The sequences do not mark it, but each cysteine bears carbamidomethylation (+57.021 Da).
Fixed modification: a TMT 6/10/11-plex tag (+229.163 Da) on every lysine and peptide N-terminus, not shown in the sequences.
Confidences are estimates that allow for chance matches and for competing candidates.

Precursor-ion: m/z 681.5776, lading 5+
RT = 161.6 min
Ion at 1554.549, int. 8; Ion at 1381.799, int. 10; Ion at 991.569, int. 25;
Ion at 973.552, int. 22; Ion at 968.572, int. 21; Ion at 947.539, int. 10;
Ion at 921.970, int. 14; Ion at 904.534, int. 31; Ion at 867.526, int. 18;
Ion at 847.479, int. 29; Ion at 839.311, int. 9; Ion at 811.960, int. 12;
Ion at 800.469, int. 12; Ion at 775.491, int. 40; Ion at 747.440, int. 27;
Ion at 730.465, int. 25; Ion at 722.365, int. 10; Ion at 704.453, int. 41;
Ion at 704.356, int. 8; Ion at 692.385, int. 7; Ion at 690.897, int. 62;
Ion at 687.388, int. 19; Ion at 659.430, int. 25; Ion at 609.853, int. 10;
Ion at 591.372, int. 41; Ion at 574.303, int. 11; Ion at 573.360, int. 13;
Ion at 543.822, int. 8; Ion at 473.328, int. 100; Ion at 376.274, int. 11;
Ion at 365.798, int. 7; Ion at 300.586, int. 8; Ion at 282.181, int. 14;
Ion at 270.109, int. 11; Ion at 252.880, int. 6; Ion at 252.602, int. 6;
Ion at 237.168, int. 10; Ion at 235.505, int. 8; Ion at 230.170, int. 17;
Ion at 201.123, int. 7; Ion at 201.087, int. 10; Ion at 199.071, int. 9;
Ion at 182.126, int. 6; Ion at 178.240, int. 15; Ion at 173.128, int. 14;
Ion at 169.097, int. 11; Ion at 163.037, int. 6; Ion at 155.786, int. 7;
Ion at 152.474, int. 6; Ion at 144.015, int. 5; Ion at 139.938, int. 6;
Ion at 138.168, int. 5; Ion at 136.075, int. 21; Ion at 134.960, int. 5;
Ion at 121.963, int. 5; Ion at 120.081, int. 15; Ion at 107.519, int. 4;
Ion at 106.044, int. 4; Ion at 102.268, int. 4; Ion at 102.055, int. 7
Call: LFTLAESLGGYESLAELPAIMTHASVPK (very strong)
Modifications: only the fixed ones; Explained intensity: 72%; Cleavages seen: 16 of 27; Source protein: Cystathionine gamma-lyase (CTH, A0ABI7Y2U1); Protein's organism: Felis catus; Observed mass: 3402.852 Da; Order not shown by the fragments: L1-T3, L8-E12, S13-L14, P18-M21, S25-V26
Ions assigned:
imm E 102.055
imm F 120.081
imm Y 136.075
internal PA 169.097
internal SL-CO 173.128
internal AE 201.087
internal SL 201.123
cleaved tag 230.170
y2(2+) 237.168
internal LPA 282.181
y1 376.274
y2 473.328
b3-H2O 573.360
b3 591.372
y4 659.430
y11(2+) 690.897
b4 704.453
y5 730.465
y12(2+) 747.440
b5 775.491
y13(2+) 811.960
y14(2+) 847.479
y6 867.526
b6 904.534
y16(2+) 947.539
y7 968.572
b7-H2O 973.552
b7 991.569

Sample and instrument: Organism of origin: Felis catus. Sample conditions: material: kidney medulla. Digest: trypsin. The instrument was Orbitrap Fusion Lumos.